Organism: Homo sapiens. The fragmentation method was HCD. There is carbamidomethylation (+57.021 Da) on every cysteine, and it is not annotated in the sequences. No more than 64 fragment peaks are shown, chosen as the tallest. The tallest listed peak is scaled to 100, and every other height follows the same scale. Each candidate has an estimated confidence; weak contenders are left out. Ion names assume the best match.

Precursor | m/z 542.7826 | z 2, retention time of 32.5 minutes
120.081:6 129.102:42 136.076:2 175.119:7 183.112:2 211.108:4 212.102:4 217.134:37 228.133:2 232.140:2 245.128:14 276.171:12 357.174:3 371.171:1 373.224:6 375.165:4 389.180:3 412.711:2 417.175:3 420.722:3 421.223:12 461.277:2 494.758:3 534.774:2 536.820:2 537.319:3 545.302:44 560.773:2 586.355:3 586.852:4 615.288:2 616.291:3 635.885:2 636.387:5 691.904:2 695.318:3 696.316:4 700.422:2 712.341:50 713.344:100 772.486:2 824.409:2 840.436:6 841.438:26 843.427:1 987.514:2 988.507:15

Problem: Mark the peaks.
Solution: imm F 120.081, imm Y 136.076, y1 175.119, a2 217.134, b2 245.128, b3 373.224, int PNY 375.165, y6++ 420.722, y4 615.288, y5-NH3 695.318, y5 712.341, y6 840.436

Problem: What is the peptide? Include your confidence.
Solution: PFKPNYYR - 99%

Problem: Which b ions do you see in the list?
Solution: b2 and b3.

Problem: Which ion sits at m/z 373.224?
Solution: You are looking at b3 at m/z 373.224, which corresponds to the first 3 residues (PFK), charge 1+.